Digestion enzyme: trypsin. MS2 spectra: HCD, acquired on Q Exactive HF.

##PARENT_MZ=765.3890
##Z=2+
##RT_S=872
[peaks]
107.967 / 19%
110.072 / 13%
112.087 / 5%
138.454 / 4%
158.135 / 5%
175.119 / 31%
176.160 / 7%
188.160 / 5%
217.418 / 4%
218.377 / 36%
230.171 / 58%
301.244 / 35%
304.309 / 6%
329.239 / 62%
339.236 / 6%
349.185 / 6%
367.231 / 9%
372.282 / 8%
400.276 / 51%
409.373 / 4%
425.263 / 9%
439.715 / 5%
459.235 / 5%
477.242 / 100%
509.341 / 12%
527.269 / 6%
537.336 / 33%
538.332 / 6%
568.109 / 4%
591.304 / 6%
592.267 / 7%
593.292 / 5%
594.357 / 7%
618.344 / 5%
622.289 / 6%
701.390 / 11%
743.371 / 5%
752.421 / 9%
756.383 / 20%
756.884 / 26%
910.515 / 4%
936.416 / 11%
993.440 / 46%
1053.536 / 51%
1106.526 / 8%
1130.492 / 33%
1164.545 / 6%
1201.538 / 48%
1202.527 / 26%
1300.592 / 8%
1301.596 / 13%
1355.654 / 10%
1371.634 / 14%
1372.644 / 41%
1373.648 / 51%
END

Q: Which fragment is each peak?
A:
110.072 immonium H
112.087 immonium R-NH3
175.119 y1
230.171 whole tag
301.244 a1
329.239 b1
349.185 y3
372.282 a2
400.276 b2
459.235 y4-H2O
477.242 y4
509.341 a3
527.269 b8^2
537.336 b3
591.304 b9^2
592.267 y5
594.357 b4
752.421 b6
756.383 parent-H2O^2
756.884 parent-NH3^2
936.416 y8
993.440 y9
1053.536 b8
1130.492 y10
1201.538 y11
1355.654 b11

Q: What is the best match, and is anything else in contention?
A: {"[TMT6plex]-VAHGGTWDQSSR": "99%"}

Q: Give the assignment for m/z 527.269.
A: The peak at m/z 527.269 is assigned to b8^2, which represents the first 8 residues (VAHGGTWD), charge 2+.